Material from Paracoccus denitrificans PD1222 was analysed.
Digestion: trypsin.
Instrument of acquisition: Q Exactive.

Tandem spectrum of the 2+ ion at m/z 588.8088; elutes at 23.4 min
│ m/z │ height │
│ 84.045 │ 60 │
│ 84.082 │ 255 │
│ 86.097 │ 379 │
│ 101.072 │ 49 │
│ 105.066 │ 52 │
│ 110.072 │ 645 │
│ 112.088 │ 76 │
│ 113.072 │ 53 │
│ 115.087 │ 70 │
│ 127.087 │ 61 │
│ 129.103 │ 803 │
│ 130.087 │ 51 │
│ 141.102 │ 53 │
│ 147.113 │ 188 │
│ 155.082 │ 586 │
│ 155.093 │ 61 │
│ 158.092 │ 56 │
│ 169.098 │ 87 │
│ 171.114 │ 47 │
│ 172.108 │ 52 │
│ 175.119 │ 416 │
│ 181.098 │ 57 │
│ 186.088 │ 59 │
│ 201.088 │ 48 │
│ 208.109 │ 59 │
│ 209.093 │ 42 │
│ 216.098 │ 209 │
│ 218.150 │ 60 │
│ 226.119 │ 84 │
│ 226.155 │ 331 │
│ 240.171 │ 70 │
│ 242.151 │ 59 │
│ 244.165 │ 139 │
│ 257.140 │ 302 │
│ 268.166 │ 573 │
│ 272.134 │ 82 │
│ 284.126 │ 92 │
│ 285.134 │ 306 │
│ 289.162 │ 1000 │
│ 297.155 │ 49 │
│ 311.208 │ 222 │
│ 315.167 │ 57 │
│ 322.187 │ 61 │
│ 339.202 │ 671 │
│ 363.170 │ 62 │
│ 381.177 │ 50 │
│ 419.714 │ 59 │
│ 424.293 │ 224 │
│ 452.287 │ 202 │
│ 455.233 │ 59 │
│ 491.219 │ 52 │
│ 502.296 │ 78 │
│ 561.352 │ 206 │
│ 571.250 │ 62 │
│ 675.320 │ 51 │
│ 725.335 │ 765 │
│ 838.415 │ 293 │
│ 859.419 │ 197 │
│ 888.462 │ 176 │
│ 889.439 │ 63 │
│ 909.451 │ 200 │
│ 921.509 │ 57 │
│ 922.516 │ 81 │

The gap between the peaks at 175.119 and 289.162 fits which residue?
The peaks are 114.043 apart, matching asparagine (N) with residue mass 114.043.

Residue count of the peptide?
11 amino acid residues.

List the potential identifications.
PGLALHPSDNR (prob. 99%)

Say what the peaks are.
86.097: immonium L/I, 110.072: immonium H, 112.088: immonium R-NH3, 127.087: a2, 155.082: b2, 158.092: y1-NH3, 171.114: int(GL), 175.119: y1, 240.171: a3, 242.151: int(GLA), 268.166: b3, 272.134: y2-NH3, 289.162: y2, 311.208: a4, 322.187: int(ALH), 339.202: b4, 363.170: y6 2+, 419.714: y7 2+, 424.293: a5, 452.287: b5, 455.233: y8 2+, 491.219: y4, 571.250: y5-NH3, 725.335: y6, 838.415: y7, 888.462: b9, 909.451: y8

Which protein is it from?
Precorrin-3 methyltransferase (Pden_2536, A1B529), residues 46 to 56.

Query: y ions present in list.
y1, y2, y4, y6, y7 and y8.

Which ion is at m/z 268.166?
You are looking at b3 at m/z 268.166, which corresponds to the first 3 residues (PGL), charge 1+.

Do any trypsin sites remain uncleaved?
Zero missed sites.